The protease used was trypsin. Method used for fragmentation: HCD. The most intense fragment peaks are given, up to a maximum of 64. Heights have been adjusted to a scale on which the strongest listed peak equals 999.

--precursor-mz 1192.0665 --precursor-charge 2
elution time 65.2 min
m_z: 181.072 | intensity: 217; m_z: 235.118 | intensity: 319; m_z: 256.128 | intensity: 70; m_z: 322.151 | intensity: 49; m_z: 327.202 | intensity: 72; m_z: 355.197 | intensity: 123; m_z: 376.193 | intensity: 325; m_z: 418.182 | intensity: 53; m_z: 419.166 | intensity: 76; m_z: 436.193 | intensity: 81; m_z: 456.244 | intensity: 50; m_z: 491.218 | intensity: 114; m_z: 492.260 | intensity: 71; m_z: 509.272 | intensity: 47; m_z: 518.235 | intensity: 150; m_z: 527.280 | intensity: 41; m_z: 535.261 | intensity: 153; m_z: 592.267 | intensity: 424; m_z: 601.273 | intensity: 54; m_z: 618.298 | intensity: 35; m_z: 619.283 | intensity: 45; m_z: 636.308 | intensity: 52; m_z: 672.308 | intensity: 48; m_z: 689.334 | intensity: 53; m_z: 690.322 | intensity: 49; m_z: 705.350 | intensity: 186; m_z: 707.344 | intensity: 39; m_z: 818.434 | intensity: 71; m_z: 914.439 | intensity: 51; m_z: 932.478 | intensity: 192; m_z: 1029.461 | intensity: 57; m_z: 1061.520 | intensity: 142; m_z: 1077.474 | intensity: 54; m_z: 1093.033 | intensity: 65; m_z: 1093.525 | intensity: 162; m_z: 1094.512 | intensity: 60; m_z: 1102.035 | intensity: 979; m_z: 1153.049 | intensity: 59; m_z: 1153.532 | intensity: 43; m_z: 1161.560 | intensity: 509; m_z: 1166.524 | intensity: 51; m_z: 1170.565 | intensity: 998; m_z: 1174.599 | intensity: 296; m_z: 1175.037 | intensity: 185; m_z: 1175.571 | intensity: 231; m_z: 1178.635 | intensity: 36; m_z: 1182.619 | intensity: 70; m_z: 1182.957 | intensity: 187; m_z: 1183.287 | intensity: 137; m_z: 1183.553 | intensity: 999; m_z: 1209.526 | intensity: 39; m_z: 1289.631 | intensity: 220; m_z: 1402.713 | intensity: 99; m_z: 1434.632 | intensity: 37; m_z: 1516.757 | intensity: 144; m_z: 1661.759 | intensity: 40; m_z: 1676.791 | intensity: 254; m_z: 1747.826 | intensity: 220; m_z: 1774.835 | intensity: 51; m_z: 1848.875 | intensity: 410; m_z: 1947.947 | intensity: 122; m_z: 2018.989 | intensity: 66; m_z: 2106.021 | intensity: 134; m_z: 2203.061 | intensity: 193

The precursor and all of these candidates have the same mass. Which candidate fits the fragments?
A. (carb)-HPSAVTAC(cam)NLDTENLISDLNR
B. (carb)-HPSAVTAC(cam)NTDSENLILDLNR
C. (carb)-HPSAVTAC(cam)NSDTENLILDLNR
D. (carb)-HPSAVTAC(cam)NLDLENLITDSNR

It's D: (carb)-HPSAVTAC(cam)NLDLENLITDSNR.

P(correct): 0.99
Interpreted peaks: 181.07 b1, 256.13 internal PSA, 355.20 internal PSAV, 376.19 y3, 418.18 b4-H2O, 436.19 b4, 456.24 internal NLDL, 491.22 y4, 527.28 internal PSAVTA, 535.26 b5, 592.27 y5, 618.30 b6-H2O, 636.31 b6, 689.33 b7-H2O, 705.35 y6, 707.34 b7, 818.43 y7, 932.48 y8, 1061.52 y9, 1077.47 b10-NH3, 1093.03 y20-H2O++, 1093.53 y20-NH3++, 1094.51 b10, 1102.04 y20++, 1174.60 y10, 1183.55 p-NH3++, 1209.53 b11, 1289.63 y11, 1402.71 y12, 1434.63 b13-NH3, 1516.76 y13, 1661.76 b15-NH3, 1676.79 y14, 1747.83 y15, 1774.84 b16-NH3, 1848.88 y16, 1947.95 y17, 2018.99 y18, 2106.02 y19, 2203.06 y20